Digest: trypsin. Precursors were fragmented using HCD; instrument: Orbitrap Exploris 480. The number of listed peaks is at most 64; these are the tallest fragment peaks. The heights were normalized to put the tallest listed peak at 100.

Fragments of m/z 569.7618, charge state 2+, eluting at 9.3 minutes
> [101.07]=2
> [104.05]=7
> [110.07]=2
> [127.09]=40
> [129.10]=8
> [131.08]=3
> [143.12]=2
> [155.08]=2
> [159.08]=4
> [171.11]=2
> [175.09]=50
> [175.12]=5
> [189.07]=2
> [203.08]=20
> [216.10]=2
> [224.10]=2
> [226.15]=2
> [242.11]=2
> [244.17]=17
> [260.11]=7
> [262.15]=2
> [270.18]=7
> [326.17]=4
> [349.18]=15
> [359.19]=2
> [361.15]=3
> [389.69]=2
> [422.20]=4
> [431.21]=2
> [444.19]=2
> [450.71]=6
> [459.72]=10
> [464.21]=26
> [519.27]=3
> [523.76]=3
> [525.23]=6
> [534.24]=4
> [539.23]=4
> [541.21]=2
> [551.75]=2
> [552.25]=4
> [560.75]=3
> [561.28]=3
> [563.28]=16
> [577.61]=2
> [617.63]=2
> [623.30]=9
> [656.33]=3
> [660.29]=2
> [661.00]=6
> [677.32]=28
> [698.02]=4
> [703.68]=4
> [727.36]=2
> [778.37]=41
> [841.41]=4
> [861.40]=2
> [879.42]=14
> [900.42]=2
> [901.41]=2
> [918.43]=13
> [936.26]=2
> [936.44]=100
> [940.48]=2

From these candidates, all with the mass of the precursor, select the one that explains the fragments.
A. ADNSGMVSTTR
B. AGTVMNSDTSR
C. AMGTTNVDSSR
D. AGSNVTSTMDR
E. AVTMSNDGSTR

It is C, AMGTTNVDSSR. b and y ions that find a matching peak: 2 for A, 3 for B, 13 for C, 3 for D and 3 for E.

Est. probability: 99%
Fragment assignments: y9 936.44 | a2 175.09 | y7 778.37 | y6 677.32 | y4 464.21 | b2 203.08 | y5 563.28 | y3 349.18 | y8 879.42 | y9-H2O 918.43 | y9-H2O++ 459.72 | immonium M 104.05 | b3 260.11 | y10-H2O++ 525.23 | y1 175.12 | internal GT 159.08 | internal GT-CO 131.08 | b4 361.15 | y8-H2O++ 431.21 | y7++ 389.69 | b5-H2O 444.19 | internal MG 189.07 | y6-NH3 660.29 | y2 262.15 | internal TN 216.10 | y8-H2O 861.40